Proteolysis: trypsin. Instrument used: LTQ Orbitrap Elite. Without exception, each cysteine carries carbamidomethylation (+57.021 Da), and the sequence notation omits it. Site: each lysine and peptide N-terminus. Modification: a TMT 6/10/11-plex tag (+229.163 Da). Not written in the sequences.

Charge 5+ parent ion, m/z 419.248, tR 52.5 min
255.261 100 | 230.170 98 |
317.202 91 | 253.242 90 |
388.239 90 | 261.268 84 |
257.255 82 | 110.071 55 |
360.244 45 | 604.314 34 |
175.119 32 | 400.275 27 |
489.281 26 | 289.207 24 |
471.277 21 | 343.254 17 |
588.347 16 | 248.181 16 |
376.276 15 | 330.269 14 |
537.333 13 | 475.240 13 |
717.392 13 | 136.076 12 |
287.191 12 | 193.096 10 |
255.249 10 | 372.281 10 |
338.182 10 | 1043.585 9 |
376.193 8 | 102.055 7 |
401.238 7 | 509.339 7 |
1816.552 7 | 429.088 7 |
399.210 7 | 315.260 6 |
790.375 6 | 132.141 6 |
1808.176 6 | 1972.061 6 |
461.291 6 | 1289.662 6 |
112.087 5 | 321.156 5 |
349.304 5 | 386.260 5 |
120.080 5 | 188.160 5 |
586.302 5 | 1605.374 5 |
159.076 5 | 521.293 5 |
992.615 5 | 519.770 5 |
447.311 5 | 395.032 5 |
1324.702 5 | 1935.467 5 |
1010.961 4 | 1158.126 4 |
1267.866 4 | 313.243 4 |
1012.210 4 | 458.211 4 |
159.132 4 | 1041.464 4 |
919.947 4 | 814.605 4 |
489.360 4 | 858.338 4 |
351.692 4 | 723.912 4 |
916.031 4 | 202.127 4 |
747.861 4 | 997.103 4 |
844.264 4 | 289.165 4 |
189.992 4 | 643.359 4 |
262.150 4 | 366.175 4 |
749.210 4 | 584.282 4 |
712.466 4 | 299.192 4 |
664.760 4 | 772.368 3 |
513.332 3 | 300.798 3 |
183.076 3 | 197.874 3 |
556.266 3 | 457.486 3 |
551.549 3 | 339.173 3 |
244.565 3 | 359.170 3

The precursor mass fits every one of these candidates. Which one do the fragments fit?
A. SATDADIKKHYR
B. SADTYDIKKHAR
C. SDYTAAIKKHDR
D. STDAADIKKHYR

Option A.

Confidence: confident
Fragment assignments:
| m/z | ion |
|---|---|
| 110.07 | immonium H |
| 112.09 | immonium R-NH3 |
| 136.08 | immonium Y |
| 175.12 | y(1) |
| 230.17 | cleaved tag |
| 289.21 | a(1) |
| 317.20 | b(1) |
| 321.16 | y(2)-NH3 |
| 338.18 | y(2) |
| 360.24 | a(2) |
| 388.24 | b(2) |
| 458.21 | y(3)-NH3 |
| 461.29 | a(3) |
| 471.28 | b(3)-H2O |
| 475.24 | y(3) |
| 489.28 | b(3) |
| 586.30 | b(4)-H2O |
| 604.31 | b(4) |
| 772.37 | b(6)-H2O |
| 790.38 | b(6) |